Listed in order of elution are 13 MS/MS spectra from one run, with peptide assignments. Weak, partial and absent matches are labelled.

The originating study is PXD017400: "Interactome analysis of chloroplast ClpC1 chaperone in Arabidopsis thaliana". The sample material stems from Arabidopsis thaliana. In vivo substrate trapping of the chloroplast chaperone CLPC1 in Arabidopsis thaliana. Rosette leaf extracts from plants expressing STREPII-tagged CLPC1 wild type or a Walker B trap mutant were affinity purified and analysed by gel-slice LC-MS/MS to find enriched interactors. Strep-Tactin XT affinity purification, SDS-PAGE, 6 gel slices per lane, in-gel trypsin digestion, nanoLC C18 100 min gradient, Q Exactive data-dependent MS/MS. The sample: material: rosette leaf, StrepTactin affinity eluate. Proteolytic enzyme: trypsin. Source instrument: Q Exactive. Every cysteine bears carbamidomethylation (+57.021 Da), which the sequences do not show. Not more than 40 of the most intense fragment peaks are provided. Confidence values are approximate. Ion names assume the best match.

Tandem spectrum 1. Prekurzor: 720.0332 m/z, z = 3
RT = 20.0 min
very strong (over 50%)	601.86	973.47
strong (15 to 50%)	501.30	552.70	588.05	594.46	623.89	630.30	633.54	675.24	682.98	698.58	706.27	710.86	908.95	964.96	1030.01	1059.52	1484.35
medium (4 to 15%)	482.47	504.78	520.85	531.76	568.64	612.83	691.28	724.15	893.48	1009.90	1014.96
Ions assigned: y4 (501.30), y9 (1059.52), y16^2 (908.95), y17^2 +E (973.47), y18^2 +I (1030.01), y17-NH3^2 (964.96)
First choice: VIEADSNIEKNDSLEPEKK
Confidence: very likely, 90%
Calculated monoisotopic mass: 2157.0801 Da
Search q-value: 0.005

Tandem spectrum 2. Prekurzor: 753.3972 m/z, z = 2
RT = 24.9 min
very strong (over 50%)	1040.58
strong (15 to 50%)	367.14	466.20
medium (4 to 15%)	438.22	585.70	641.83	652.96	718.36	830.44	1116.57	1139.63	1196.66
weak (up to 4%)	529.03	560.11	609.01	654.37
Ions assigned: y10 (830.44), y12 +PL (1040.58), y14 +GV (1196.66), b5 (466.20)
First choice: GDHGVPLGGIGGGSIGR
Confidence: toss-up, 60%

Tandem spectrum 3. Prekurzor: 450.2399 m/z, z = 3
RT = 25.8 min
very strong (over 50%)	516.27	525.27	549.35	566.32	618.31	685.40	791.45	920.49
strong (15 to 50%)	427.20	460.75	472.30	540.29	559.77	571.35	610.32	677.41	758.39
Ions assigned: y4 (549.35), y5 +Q (677.41), y6 +N (791.45), y7 +E (920.49), y7^2 (460.75), y8^2 +E (525.27), y9^2 +W (618.31), y8-H2O^2 (516.27)
First choice: LWEENQVFKR
Confidence: near certain, 99%
Calculated monoisotopic mass: 1347.6935 Da
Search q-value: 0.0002

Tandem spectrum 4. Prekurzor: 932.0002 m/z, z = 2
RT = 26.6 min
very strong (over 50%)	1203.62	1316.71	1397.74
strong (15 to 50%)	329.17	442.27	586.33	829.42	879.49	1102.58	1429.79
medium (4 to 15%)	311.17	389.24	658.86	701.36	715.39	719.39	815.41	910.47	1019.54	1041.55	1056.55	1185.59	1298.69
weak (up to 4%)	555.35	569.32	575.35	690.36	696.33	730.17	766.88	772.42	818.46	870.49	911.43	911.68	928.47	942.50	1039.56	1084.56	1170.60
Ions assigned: no ion series assigned
First choice: no reliable match

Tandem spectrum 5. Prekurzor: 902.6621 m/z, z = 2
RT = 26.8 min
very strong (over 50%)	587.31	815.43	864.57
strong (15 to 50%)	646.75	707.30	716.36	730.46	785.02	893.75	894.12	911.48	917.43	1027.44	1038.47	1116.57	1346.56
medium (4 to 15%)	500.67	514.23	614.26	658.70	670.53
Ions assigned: no ion series assigned
First choice: not identified

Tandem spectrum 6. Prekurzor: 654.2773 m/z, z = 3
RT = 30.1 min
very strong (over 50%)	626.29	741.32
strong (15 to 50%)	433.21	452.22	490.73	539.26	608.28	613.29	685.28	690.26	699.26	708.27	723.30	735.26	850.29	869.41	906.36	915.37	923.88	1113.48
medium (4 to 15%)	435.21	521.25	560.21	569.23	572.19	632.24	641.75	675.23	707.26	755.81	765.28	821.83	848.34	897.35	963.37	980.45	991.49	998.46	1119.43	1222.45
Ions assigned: no ion series assigned
First choice: none found

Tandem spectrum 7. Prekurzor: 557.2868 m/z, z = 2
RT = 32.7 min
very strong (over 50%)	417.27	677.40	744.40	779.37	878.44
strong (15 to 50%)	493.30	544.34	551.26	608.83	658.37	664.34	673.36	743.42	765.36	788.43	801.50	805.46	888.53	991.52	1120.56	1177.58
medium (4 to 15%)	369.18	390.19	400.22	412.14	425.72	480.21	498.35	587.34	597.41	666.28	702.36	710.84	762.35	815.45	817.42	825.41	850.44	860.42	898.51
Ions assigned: no ion series assigned
First choice: unknown

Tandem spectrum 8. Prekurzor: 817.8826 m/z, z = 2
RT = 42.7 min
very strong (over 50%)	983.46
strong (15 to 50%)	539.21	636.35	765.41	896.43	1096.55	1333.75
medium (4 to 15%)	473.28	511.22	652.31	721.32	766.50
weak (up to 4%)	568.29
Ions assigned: y4 (473.28), y5 +Y (636.35), y7 +ME (896.43), y8 +S (983.46), y9 +L (1096.55), b4 (539.21), b5 +L (652.31), b6-H2O (721.32)
First choice: (pyro)-QTYYLSMEYLQGR
Confidence: very likely, 90%
Calculated monoisotopic mass: 1633.7446 Da
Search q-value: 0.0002

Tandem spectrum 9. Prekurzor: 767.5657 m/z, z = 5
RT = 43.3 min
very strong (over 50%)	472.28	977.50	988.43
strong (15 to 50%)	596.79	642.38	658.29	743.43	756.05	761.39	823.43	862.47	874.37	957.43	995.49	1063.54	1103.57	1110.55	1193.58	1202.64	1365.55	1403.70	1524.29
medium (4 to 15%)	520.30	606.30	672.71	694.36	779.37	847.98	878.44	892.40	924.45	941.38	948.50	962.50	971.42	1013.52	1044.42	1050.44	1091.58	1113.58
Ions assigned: y4 (472.28), y6 +GI (642.38), y7 +T (743.43), y10 +SSW (1103.57), y11 +V (1202.64), y17^2 (948.50), y19^2 +TE (1063.54), b10 (1050.44), b13 +EEG (1365.55), b6-H2O (658.29), b8-H2O (874.37)
First choice: EMSKAESETGEEGPM(ox)VTESDIQHIVSSWTGIPVEK
Confidence: very likely, 90%
Calculated monoisotopic mass: 3832.7659 Da
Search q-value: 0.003
Protein: Chaperone protein ClpC1, chloroplastic (CLPC1, Q9FI56)

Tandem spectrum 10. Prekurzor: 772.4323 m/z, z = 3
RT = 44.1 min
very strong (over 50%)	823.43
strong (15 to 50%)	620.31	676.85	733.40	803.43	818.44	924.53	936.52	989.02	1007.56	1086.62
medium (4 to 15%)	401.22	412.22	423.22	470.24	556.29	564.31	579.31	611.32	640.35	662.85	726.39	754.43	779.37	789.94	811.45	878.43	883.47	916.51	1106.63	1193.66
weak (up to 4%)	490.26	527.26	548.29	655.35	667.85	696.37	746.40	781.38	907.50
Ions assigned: y3 +FEK (423.22), y5 +GV (579.31), y6 +F (726.39), y7 +P (823.43), y7^2 (412.22), y8 +L (936.52), y9 +A (1007.56), y10 +V (1106.63), y11 +S (1193.66), b6 (655.35), b7 +V (754.43), b8 +G (811.45), b9 +I (924.53), b9-NH3 (907.50), internal PFGV (401.22), internal VPSW (470.24), internal PSWVG (527.26), internal PSWVGI (640.35)
First choice: GKVPSWVGIPTSVALPFGVFEK
Confidence: near certain, 99%
Calculated monoisotopic mass: 2314.2725 Da
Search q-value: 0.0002

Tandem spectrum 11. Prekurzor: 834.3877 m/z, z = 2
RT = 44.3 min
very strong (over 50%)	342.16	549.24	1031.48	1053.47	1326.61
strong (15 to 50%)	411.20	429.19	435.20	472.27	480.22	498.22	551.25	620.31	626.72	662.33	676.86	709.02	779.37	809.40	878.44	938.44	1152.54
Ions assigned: y3 +QCK (435.20), y4 +N (549.24), y5 +L (662.33), y6 +F (809.40), y7 +E (938.44), y8 +D (1053.47), y9 +V (1152.54), y11 +SS (1326.61), b3 +(ac)-ADL (342.16), b5-H2O (498.22)
First choice: (ac)-ADLSSVDEFLNQCK
Confidence: near certain, 99%
Calculated monoisotopic mass: 1666.7509 Da
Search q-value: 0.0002

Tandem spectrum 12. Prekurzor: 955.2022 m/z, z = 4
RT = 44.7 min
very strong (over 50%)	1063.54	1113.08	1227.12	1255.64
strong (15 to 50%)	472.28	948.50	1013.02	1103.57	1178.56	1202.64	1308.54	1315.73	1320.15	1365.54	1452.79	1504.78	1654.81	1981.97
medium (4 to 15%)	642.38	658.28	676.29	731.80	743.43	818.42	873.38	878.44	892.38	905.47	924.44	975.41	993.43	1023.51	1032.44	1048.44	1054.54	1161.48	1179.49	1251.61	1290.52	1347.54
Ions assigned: y4 (472.28), y6 +GI (642.38), y7 +T (743.43), y10 +SSW (1103.57), y11 +V (1202.64), y12 +I (1315.73), y13 +H (1452.79), y17^2 (948.50), y18^2 +E (1013.02), y19^2 +T (1063.54), y20^2 +V (1113.08), y22^2 +PM (1227.12), y22^3 (818.42), y23^2 +G (1255.64), y24^2 +E (1320.15), b6 (676.29), b8 +SE (892.38), b9 +T (993.43), b11 +GE (1179.49), b13 +EG (1365.54), b14^2 +P (731.80), y19-H2O^2 (1054.54), b6-H2O (658.28), b9-H2O (975.41), b10-H2O (1032.44), b11-H2O (1161.48), b12-H2O (1290.52), b13-H2O (1347.54)
First choice: EMSKAESETGEEGPMVTESDIQHIVSSWTGIPVEK
Confidence: near certain, 99%
Calculated monoisotopic mass: 3816.7710 Da
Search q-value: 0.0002
Protein: Chaperone protein ClpC1, chloroplastic (CLPC1, Q9FI56)

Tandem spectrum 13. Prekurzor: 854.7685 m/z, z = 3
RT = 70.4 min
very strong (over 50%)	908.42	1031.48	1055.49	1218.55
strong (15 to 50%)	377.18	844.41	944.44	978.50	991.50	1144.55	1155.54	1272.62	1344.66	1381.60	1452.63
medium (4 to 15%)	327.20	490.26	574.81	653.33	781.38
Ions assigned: y3 +SDR (377.18), y4 +I (490.26), y5 +Y (653.33), y6 +Q (781.38), y7 +Y (944.44), y8 +S (1031.48), y9 +L (1144.55), y10 +Q (1272.62), b8 (978.50), b10^2 +VA (574.81)
First choice: LRYTDESLVAAAQLSYQYISDR
Confidence: very likely, 90%
Calculated monoisotopic mass: 2561.2762 Da
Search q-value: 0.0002
Protein: Chaperone protein ClpC1, chloroplastic (CLPC1, Q9FI56)